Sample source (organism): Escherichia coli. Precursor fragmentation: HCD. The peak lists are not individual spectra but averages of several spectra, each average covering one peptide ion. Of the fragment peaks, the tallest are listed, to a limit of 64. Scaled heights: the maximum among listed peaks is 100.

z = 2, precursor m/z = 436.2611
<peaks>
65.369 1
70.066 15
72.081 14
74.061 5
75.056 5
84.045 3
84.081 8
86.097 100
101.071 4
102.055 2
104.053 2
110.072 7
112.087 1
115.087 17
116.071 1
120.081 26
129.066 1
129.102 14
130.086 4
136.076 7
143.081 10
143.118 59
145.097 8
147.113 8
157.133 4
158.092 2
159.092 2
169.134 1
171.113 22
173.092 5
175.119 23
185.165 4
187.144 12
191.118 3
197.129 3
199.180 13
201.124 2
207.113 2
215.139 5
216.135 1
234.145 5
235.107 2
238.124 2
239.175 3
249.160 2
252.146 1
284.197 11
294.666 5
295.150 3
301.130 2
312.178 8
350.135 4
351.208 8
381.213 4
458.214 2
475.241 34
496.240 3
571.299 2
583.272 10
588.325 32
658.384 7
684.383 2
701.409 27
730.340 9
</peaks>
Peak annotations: y1 +R = 175.119 | y2 +H = 312.178 | y3 +Y = 475.241 | y4 +L = 588.325 | y4++ = 294.666 | y5 +L = 701.409 | y5++ = 351.208 | b2 +GI = 171.113 | b3 +L = 284.197 | y1-NH3 = 158.092 | y2-NH3 = 295.150 | y3-NH3 = 458.214 | y4-NH3 = 571.299 | y5-NH3 = 684.383 | a2 = 143.118 | internal-YH = 301.130 | imm(L/I) = 86.097 | imm(H) = 110.072 | imm(R-NH3) = 112.087 | imm(Y) = 136.076
Likeliest peptide: GILLYHR (prob. 0.99)
PTMs: none
Elemental formula: C41H66N12O9
Monoisotopic mass: 870.5076 Da
Matched intensity: 58%
From protein: GTP cyclohydrolase-2 (ribA, P0A7I7)
Residues: 84-90
Order not fixed by the main ion series: G1-I2